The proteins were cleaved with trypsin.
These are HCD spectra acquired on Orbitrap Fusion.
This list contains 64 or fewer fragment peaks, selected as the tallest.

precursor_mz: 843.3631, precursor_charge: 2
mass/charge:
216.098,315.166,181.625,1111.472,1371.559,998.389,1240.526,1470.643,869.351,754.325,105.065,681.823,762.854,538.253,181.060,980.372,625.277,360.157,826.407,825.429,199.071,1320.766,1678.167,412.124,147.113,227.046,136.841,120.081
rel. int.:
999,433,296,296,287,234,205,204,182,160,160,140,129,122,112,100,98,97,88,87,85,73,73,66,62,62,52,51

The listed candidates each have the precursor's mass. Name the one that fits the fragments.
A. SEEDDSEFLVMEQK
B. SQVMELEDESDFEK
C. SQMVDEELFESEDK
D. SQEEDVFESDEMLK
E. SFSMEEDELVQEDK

(B)
b and y ions that find a matching peak: 1 for A, 12 for B, 5 for C, 3 for D and 1 for E.

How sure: 0.99
Marked peaks: imm. F (120.081); y1 (147.113); b2-NH3 (199.071); b2 (216.098); b3 (315.166); int VME (360.157); y4 (538.253); y5 (625.277); y6 (754.325); y7 (869.351); y8-H2O (980.372); y8 (998.389); y9 (1111.472); y10 (1240.526); y11 (1371.559); y12 (1470.643)